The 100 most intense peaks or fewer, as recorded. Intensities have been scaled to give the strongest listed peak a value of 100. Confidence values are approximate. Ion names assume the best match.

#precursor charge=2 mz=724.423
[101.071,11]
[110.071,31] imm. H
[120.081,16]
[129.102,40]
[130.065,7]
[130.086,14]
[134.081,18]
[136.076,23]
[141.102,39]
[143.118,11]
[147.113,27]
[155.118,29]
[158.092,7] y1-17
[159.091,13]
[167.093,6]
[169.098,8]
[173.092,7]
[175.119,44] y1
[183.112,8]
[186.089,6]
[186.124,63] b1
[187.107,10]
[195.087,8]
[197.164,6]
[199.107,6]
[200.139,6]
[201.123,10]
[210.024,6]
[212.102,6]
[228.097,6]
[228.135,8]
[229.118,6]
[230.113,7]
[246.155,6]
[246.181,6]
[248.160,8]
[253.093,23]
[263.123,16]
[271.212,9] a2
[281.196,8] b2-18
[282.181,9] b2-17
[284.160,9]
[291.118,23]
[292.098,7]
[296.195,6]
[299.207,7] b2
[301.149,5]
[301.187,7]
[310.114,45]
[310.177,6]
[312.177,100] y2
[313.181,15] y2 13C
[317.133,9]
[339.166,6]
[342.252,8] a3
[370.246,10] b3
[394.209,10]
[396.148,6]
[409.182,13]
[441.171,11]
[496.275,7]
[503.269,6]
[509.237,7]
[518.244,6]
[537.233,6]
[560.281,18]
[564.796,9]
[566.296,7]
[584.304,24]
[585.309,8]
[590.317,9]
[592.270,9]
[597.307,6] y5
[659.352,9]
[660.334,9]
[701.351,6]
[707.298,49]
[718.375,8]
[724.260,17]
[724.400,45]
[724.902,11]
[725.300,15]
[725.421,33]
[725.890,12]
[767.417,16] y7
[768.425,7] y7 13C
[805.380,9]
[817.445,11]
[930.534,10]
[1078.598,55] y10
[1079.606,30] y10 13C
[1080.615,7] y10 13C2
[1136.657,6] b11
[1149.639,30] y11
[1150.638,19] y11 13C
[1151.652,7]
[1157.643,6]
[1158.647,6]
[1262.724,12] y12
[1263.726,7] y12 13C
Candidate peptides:
1) [+57.0215]-KLAPTIGIAVDHR (50%)
2) K[+57.0215]LAPTIGIAVDHR (40%)
Measured neutral mass: 1446.831 Da

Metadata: Source organism: Arabidopsis thaliana. Sample conditions: material: 7-day-old seedling lysate. The peptides result from digestion with trypsin. MS used: Q Exactive HF-X.